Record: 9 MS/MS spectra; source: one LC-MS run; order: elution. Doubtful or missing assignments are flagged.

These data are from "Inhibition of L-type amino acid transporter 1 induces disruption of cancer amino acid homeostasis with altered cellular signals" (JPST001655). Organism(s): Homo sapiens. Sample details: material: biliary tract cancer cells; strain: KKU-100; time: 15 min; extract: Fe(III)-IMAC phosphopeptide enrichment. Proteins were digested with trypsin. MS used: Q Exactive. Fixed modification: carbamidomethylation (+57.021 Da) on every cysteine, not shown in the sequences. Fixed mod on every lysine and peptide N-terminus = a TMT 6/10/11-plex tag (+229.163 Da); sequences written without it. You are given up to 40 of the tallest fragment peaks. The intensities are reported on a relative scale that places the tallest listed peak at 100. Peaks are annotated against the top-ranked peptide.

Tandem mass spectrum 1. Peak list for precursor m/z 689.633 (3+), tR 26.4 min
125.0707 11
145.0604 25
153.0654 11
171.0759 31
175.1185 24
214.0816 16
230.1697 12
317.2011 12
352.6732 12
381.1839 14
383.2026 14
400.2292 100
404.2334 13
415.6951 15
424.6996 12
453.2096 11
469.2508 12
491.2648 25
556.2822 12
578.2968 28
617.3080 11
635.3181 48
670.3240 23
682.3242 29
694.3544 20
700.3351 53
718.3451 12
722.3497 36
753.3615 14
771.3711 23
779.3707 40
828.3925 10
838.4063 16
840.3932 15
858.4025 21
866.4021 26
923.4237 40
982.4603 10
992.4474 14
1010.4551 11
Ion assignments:
mz,ion
175.1185,y1 +R
400.2292,y4 +PGA
317.2011,b1 +S
404.2334,b2 +S
491.2648,b3 +S
578.2968,b4 +S
635.3181,b5 +G
722.3497,b6 +S
779.3707,b7 +G
866.4021,b8 +S
923.4237,b9 +G
1010.4551,b10 +S
383.2026,y4-17
469.2508,y5-98
556.2822,y6-98
700.3351,y8-98
771.3711,y9-98
858.4025,y10-98
617.3080,b5-18
992.4474,b10-18
694.3544,a6
838.4063,a8
982.4603,a10
145.0604,int SG
230.1697,cleaved tag
Candidate sequences:
1. SSSSGSGSGSTSAGSSS(ph)PGAR, strong, 95%
Formula: C72[13C]4H129N25[15N]O39P | Monoisotopic mass: 2065.8752 Da | Intensity explained: 73% | From protein: Aspartyl/asparaginyl beta-hydroxylase (ASPH, Q12797) | Measured neutral mass: 2065.877 Da

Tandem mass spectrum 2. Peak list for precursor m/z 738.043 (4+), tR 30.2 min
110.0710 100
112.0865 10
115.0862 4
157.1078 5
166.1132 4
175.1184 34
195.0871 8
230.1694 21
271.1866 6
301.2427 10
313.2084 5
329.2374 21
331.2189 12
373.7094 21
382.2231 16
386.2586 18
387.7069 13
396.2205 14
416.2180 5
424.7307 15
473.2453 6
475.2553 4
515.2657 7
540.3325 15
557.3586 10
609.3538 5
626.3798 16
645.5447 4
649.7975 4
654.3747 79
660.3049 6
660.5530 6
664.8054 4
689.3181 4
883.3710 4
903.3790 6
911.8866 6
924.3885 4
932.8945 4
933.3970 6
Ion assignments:
mz,ion
175.1184,y1 +R
331.2189,y2 +R
166.1132,y2^2
329.2374,b1 +V
386.2586,b2 +G
540.3325,b4 +PG
654.3747,b5 +N
396.2205,b6^2 +H
424.7307,b7^2 +G
475.2553,b8^2 +T
157.1078,y1-18
313.2084,y2-18
515.2657,y4-98
387.7069,b6-17^2
416.2180,b7-17^2
301.2427,a1
626.3798,a5
195.0871,int HG
110.0710,imm(H)
112.0865,imm(R-17)
230.1694,cleaved tag
Candidate sequences:
1. VGPGNHGTEGS(ph)GGERHS(ph)DTDS(ph)DRR, very weak, 25%
2. VGPGNHGTEGSGGERHS(ph)DT(ph)DS(ph)DRR, very weak, 20%
3. VGPGNHGTEGS(ph)GGERHSDT(ph)DS(ph)DRR, very weak, 15%
4. VGPGNHGT(ph)EGS(ph)GGERHSDTDS(ph)DRR, very weak, 10%
5. anything else, very weak, 30%
Same sequence; the site is what is uncertain.
Measured neutral mass: 2948.143 Da

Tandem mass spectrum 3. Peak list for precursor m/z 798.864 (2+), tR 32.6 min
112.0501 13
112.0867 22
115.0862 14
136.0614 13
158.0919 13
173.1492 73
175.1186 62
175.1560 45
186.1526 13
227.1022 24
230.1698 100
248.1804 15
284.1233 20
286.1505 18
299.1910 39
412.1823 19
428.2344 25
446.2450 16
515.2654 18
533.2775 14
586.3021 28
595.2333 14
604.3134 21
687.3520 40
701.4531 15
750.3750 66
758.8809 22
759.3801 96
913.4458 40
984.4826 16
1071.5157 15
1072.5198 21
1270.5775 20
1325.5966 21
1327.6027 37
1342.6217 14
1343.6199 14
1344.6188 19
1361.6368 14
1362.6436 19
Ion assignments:
mz,ion
175.1186,y1 +R
687.3520,y6
913.4458,y8 +PE
984.4826,y9 +A
1071.5157,y10 +S
158.0919,y1-17
286.1505,y2-17
428.2344,b2-98
515.2654,b3-98
595.2333,b3-18
586.3021,b4-98
284.1233,int PEG
412.1823,int PEGQ
112.0867,imm(R-17)
230.1698,cleaved tag
Candidate sequences:
1. S(ph)ESAPEGQAQQR, strong, 90%
Formula: C58[13C]4H103N19[15N]O27P | Monoisotopic mass: 1595.7144 Da | Intensity explained: 40% | From protein: Y-box-binding protein 1 (YBX1, P67809) | Measured neutral mass: 1595.713 Da

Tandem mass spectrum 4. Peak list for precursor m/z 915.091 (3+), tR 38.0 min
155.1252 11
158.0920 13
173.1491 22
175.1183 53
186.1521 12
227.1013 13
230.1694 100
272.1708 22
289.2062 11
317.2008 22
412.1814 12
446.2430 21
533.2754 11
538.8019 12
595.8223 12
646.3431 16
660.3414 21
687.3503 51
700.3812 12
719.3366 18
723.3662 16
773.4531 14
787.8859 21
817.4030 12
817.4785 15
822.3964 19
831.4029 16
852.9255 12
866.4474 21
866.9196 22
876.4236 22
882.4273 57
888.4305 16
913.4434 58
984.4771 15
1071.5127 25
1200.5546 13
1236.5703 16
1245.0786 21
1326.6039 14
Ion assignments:
mz,ion
175.1183,y1 +R
687.3503,y6
913.4434,y8 +PE
984.4771,y9 +A
1071.5127,y10 +S
1200.5546,y11 +E
317.2008,b1 +S
446.2430,b2 +E
533.2754,b3 +S
719.3366,b5 +GE
538.8019,b6^2 +K
595.8223,b7^2 +N
660.3414,b8^2 +E
158.0920,y1-17
1326.6039,y13-98
723.3662,b10-98^2
787.8859,b11-98^2
831.4029,b12-98^2
866.9196,b13-98^2
289.2062,a1
882.4273,precursor-98^3
227.1013,int PE
412.1814,int PEGQ
230.1694,cleaved tag
Candidate sequences:
1. SESGEKNEGS(ph)ESAPEGQAQQR, very strong, 99%
Formula: C101[13C]8H178N31[15N]2O47P | Monoisotopic mass: 2742.2500 Da | Intensity explained: 71% | From protein: Y-box-binding protein 1 (YBX1, P67809) | Measured neutral mass: 2742.251 Da

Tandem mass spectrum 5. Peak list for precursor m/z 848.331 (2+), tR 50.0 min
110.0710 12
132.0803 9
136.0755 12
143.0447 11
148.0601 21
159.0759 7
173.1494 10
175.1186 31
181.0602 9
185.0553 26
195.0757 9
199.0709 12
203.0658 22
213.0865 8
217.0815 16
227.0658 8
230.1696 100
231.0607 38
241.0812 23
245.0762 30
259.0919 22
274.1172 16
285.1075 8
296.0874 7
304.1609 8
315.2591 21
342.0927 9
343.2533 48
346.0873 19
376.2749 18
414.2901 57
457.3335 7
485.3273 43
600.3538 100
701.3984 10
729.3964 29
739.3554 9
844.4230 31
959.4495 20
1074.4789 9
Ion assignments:
mz,ion
148.0601,y1 +E
343.2533,b1 +L
414.2901,b2 +A
485.3273,b3 +A
600.3538,b4 +D
729.3964,b5 +E
844.4230,b6 +D
959.4495,b7 +D
1074.4789,b8 +D
259.0919,y2-18
315.2591,a1
457.3335,a3
701.3984,a5
203.0658,int DD-28
217.0815,int DE-28
227.0658,int DE-18
231.0607,int DD
245.0762,int DE
346.0873,int DDD
230.1696,cleaved tag
Candidate sequences:
1. LAADEDDDDDDEE, very strong, 99%
Formula: C63[13C]4H99N14[15N]O36 | Monoisotopic mass: 1694.6482 Da | Intensity explained: 72% | From protein: Nucleophosmin (NPM1, P06748) | Measured neutral mass: 1694.647 Da

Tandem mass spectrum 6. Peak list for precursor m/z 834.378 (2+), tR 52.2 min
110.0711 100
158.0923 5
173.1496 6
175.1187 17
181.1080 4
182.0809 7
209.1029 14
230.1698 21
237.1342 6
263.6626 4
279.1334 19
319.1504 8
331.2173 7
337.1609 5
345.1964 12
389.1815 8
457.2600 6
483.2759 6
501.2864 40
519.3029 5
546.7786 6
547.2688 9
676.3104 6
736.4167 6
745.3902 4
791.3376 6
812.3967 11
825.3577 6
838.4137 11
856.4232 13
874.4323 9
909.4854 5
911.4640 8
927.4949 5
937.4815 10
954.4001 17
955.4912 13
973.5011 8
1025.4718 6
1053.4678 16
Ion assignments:
mz,ion
182.0809,y1 +Y
279.1334,y2 +P
331.2173,b1 +T
825.3577,b5
954.4001,b6 +E
1053.4678,b7 +V
389.1815,y3-18
501.2864,b3-98
856.4232,b6-98
955.4912,b7-98
546.7786,b8-98^2
1025.4718,a7
181.1080,int HA-28
209.1029,int HA
237.1342,int VH
337.1609,int HAQ
110.0711,imm(H)
230.1698,cleaved tag
Candidate sequences:
1. TTS(ph)PEEVHAQPY, strong, 85%
2. TT(ph)SPEEVHAQPY, very weak, 15%
Same sequence; the site is what is uncertain.
Formula: C67[13C]4H108N16[15N]O27P | Monoisotopic mass: 1666.7443 Da | Intensity explained: 65% | From protein: Ubiquitin carboxyl-terminal hydrolase 11 (USP11, P51784) | Measured neutral mass: 1666.741 Da

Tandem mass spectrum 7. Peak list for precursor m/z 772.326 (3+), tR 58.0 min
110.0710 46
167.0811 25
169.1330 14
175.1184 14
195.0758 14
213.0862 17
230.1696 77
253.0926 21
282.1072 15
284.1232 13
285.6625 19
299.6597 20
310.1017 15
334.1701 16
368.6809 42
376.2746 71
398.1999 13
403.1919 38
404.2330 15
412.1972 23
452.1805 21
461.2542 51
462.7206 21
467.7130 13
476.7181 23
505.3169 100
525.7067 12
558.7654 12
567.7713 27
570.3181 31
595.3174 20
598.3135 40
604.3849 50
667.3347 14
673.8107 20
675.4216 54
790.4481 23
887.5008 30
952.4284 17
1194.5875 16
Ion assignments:
mz,ion
376.2746,y1 +K
505.3169,y2 +E
604.3849,y3 +V
675.4216,y4 +A
790.4481,y5 +D
887.5008,y6 +P
404.2330,b2 +SS
461.2542,b3 +G
598.3135,b4 +H
299.6597,b4^2
667.3347,b5-98
334.1701,b5-98^2
525.7067,b8-98^2
570.3181,a4
213.0862,int PD
284.1232,int PDA
110.0710,imm(H)
230.1696,cleaved tag
Candidate sequences:
1. SSGHS(ph)SS(ph)ELS(ph)PDAVEK, weak, 55%
2. SSGHS(ph)S(ph)SELS(ph)PDAVEK, very weak, 35%
3. SSGHSS(ph)S(ph)ELS(ph)PDAVEK, very weak, 5%
Same sequence; the site is what is uncertain.
From protein: Serine/arginine repetitive matrix protein 2 (SRRM2, Q9UQ35) | Measured neutral mass: 2313.956 Da

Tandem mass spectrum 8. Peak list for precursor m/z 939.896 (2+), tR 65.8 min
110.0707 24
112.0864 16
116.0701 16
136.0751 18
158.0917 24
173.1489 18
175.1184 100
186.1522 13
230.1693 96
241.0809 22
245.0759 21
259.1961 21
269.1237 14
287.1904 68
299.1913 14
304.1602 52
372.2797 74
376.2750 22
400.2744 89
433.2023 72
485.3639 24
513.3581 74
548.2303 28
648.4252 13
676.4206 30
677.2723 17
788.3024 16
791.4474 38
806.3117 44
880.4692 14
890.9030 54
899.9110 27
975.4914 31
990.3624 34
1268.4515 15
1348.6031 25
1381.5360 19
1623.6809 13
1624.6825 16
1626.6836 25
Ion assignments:
mz,ion
175.1184,y1 +R
304.1602,y2 +E
433.2023,y3 +E
548.2303,y4 +D
677.2723,y5 +E
806.3117,y6 +E
287.1904,b1 +G
400.2744,b2 +L
513.3581,b3 +L
676.4206,b4 +Y
791.4474,b5 +D
158.0917,y1-17
788.3024,y6-18
990.3624,y8-98
1268.4515,y10-98
1381.5360,y11-98
975.4914,b7-98
1348.6031,b10-98
259.1961,a1
372.2797,a2
485.3639,a3
648.4252,a4
890.9030,precursor-98^2
245.0759,int DE
112.0864,imm(R-17)
136.0751,imm(Y)
230.1693,cleaved tag
Candidate sequences:
1. GLLYDS(ph)DEEDEER, very strong, 99%
Formula: C72[13C]4H117N17[15N]O35P | Monoisotopic mass: 1877.7771 Da | Intensity explained: 82% | From protein: DNA replication licensing factor MCM2 (MCM2, P49736) | Measured neutral mass: 1877.777 Da

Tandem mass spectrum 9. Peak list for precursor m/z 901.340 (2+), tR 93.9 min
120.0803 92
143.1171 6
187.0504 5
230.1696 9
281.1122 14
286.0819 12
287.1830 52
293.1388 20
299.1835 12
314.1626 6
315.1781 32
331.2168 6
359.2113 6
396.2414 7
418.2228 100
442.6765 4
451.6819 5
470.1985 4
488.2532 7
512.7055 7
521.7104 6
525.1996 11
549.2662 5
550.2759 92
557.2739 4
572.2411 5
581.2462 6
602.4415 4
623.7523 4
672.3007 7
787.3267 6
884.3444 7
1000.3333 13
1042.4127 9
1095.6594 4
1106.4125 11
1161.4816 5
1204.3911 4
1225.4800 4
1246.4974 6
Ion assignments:
mz,ion
281.1122,y2 +FD
359.2113,b1 +E
488.2532,b2 +E
1000.3333,b6
1204.3911,b8 +M(ox)G
557.2739,b3-98
672.3007,b4-98
787.3267,b5-98
1106.4125,b8-98
331.2168,a1
120.0803,imm(F)
230.1696,cleaved tag
Candidate sequences:
1. EES(ph)DDDM(ox)GFGLFD, very strong, 98%
Formula: C70[13C]4H106N14[15N]O33PS | Monoisotopic mass: 1800.6640 Da | Intensity explained: 29% | Measured neutral mass: 1800.665 Da